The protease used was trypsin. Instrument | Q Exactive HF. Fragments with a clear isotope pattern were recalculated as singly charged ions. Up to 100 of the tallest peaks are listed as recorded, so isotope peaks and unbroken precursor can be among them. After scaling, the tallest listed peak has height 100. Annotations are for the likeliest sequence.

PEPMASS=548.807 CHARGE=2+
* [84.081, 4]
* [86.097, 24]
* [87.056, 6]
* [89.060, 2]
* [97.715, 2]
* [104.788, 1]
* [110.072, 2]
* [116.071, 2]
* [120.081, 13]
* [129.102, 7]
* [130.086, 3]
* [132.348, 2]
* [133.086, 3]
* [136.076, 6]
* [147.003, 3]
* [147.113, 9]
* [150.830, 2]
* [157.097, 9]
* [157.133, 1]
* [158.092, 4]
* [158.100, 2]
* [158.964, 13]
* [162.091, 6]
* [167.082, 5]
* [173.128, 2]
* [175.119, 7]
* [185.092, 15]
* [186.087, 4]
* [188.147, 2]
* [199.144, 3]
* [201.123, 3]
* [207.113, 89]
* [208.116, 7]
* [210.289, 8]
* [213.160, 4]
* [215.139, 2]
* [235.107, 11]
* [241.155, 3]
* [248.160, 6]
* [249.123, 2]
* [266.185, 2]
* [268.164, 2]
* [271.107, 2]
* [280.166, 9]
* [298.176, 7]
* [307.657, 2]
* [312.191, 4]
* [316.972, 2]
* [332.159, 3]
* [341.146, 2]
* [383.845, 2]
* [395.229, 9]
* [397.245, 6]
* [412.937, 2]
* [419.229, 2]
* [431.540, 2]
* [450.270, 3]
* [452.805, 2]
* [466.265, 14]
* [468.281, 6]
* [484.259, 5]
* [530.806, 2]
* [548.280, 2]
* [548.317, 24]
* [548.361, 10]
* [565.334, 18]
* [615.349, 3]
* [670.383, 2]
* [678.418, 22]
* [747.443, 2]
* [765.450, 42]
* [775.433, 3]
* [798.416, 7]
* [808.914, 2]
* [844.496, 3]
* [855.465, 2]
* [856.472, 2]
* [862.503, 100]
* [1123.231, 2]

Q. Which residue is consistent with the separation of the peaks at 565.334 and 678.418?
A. gap=113.084; residue=leucine or isoleucine (L/I); residue mass=113.084

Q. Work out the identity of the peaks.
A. 862.503 is y(8) | 207.113 is a(2) | 765.450 is y(7) | 86.097 is imm L/I | 678.418 is y(6) | 565.334 is y(5) | 185.092 is PS internal | 466.265 is y(4) | 120.081 is imm F | 235.107 is b(2) | 280.166 is PSI-H2O internal | 147.113 is y(1) | 395.229 is y(3) | 157.097 is PS-CO internal | 129.102 is y(1)-H2O | 208.116 is a(2) isotope | 298.176 is PSI internal | 248.160 is y(2) | 468.281 is PSIVA internal | 397.245 is PSIV internal | 167.082 is PS-H2O internal | 213.160 is IV internal | 84.081 is imm K-NH3 | 130.086 is y(1)-NH3 | 615.349 is PSIVAF internal | 844.496 is y(8)-H2O | 201.123 is SI internal | 332.159 is b(3) | 747.443 is y(7)-H2O | 419.229 is VAFT internal | 249.123 is FT internal | 158.100 is PS-CO internal isotope | 173.128 is SI-CO internal

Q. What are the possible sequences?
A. SFPSIVAFTK - very high

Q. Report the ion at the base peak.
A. The ion y(8) accounts for m/z 862.503: the last 8 residues (PSIVAFTK), charge 1+.

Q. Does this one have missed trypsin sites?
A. None.

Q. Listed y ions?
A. y1, y2, y3, y4, y5, y6, y7 and y8.

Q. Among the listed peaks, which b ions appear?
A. b2 and b3.